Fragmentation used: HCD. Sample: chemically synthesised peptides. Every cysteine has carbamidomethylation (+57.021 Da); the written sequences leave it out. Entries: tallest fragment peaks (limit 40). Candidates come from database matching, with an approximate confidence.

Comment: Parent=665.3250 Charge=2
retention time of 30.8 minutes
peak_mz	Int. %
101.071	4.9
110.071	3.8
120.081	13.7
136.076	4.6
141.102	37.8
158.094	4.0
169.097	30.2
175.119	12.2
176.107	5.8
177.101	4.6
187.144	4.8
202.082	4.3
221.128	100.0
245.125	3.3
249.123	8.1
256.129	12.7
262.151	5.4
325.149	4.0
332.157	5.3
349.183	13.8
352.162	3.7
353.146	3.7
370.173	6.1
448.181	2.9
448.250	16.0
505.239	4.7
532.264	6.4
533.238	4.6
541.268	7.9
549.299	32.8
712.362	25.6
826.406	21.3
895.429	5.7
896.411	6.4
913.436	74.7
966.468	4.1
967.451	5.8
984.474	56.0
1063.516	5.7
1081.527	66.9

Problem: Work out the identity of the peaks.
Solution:
175.119: y1
262.151: y2
349.183: y3
448.250: y4
549.299: y5
712.362: y6
826.406: y7
913.436: y8
984.474: y9
1081.527: y10
541.268: y10^2+
249.123: b2
158.094: y1-NH3
245.125: y2-NH3
332.157: y3-NH3
895.429: y8-H2O
896.411: y8-NH3
966.468: y9-H2O
967.451: y9-NH3
1063.516: y10-H2O
221.128: a2
141.102: int PA-CO
169.097: int PA
202.082: int SN
256.129: int PAS
370.173: int PASN
533.238: int PASNY
120.081: F immonium
136.076: Y immonium

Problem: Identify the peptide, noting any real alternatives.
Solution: TFPASNYTVSSR - near certain

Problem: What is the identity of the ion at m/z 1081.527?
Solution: m/z 1081.527 is labelled y10, which refers to the last 10 residues (PASNYTVSSR), charge 1+.